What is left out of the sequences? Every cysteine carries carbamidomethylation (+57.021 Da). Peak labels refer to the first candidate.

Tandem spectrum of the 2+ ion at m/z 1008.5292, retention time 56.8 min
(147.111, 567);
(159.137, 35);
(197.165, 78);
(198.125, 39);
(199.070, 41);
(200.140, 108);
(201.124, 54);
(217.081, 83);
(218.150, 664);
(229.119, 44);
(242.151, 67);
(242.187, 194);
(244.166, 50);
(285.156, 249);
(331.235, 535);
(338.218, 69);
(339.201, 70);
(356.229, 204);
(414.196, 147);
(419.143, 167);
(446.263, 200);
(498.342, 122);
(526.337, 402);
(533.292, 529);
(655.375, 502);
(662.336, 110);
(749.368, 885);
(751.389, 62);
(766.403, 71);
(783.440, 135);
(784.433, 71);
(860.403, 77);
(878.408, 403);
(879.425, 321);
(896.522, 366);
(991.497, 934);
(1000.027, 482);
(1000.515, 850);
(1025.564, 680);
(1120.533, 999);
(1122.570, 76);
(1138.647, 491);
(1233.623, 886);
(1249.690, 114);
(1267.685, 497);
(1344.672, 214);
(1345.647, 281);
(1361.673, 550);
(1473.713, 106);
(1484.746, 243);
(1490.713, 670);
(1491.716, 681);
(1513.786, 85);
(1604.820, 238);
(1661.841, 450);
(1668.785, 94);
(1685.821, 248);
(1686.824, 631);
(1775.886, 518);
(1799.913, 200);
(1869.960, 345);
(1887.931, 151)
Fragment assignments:
  147.111 y(1)
  199.070 internal-ES-H2O
  200.140 y(2)-H2O
  201.124 y(2)-NH3
  217.081 internal-ES
  218.150 y(2)
  229.119 internal-DL
  242.151 internal-QL
  242.187 b(2)
  285.156 internal-LNG
  331.235 y(3)
  338.218 b(3)-H2O
  339.201 b(3)-NH3
  356.229 b(3)
  414.196 internal-NGLE
  419.143 internal-SESD
  446.263 y(4)
  498.342 a(5)
  526.337 b(5)
  533.292 y(5)
  655.375 b(6)
  662.336 y(6)
  749.368 y(7)
  766.403 b(7)-NH3
  783.440 b(7)
  860.403 y(8)-H2O
  878.408 y(8)
  879.425 y(16)-NH3++
  896.522 b(8)
  991.497 y(9)
  1000.027 p-NH3++
  1025.564 b(9)
  1120.533 y(10)
  1138.647 b(10)
  1233.623 y(11)
  1249.690 b(11)-H2O
  1267.685 b(11)
  1344.672 y(12)-NH3
  1361.673 y(12)
  1473.713 y(13)-NH3
  1490.713 y(13)
  1491.716 y(13) iso1
  1668.785 b(15)-NH3
  1685.821 b(15)
  1869.960 b(17)
  1887.931 y(17)
Top candidate: KLNGLEQLELESESDLAK
Confidence in the match: 99%
Runners-up: nothing close
Modified residues: none
Elemental formula: C86H146N22O33
Calculated monoisotopic mass: 2015.0423 Da
Precursor mass error: +0.8 ppm
Explained intensity: 80%
Species: Sordaria macrospora
Observed mass: 2015.044 Da

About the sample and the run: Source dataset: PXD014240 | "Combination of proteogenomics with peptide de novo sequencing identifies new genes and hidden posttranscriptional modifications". The sample was obtained from Sordaria macrospora. Sample details: strain: R19027 (wild type); genotype: wild type; genome: PRJNA391581; material: mycelium; time: 7 days; medium: BMM liquid medium; method: trypsin digestion, pH 8. Proteolytic enzyme: trypsin.